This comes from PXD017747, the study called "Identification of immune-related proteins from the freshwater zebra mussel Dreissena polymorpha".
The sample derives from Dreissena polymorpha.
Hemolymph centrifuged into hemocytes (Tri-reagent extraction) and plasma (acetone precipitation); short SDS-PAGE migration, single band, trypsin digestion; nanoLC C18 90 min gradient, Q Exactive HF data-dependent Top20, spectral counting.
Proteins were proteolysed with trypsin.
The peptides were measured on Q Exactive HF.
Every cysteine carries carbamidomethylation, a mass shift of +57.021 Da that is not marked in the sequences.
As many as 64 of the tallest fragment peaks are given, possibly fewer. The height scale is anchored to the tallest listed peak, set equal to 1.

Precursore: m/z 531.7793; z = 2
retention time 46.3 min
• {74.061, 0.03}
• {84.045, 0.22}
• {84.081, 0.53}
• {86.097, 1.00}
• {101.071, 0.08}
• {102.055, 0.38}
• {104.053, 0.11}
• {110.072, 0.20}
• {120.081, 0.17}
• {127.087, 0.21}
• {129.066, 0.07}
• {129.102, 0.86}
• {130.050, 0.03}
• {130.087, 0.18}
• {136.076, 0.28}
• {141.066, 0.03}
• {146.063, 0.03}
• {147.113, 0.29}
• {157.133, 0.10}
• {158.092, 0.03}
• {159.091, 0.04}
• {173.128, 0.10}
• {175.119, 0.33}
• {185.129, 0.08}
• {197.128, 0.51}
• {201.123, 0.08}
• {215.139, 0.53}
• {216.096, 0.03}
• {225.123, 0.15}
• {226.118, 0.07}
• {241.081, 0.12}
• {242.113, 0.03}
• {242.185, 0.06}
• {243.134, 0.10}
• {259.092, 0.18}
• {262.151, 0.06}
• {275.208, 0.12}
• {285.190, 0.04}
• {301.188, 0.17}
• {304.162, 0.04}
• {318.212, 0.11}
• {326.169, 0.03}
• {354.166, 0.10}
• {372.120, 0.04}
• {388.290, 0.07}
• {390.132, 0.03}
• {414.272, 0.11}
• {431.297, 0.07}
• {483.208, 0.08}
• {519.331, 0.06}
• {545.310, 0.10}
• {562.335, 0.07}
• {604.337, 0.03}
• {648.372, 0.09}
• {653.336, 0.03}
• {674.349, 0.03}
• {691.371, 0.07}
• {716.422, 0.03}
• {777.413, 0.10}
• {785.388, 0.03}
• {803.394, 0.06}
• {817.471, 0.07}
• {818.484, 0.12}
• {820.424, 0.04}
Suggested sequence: ELEEMLK[Carbamyl]K
Estimated probability: 90%
Modified residues: carbamylation on K7
Chemical formula: C45H79N11O16S
Calculated mass: 1061.5427 Da
Precursor mass error: +1.3 ppm
Share of listed intensity explained: 62%
Bonds covered: 6 of 7
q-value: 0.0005
Precursor neutral mass: 1061.544 Da
Annotated peaks:
147.11  y1
318.21  y2
431.30  y3
562.34  y4
691.37  y5
820.42  y6
243.13  b2
129.10  y1-H2O
130.09  y1-NH3
301.19  y2-NH3
414.27  y3-NH3
545.31  y4-NH3
674.35  y5-NH3
803.39  y6-NH3
225.12  b2-H2O
354.17  b3-H2O
483.21  b4-H2O
102.06  a1
215.14  a2
241.08  int(EE-H2O)
259.09  int(EE)
285.19  int(LK[Carbamyl])
372.12  int(EEM-H2O)
390.13  int(EEM)
84.05  immonium E-H2O
84.08  immonium K-NH3
86.10  immonium L/I
104.05  immonium M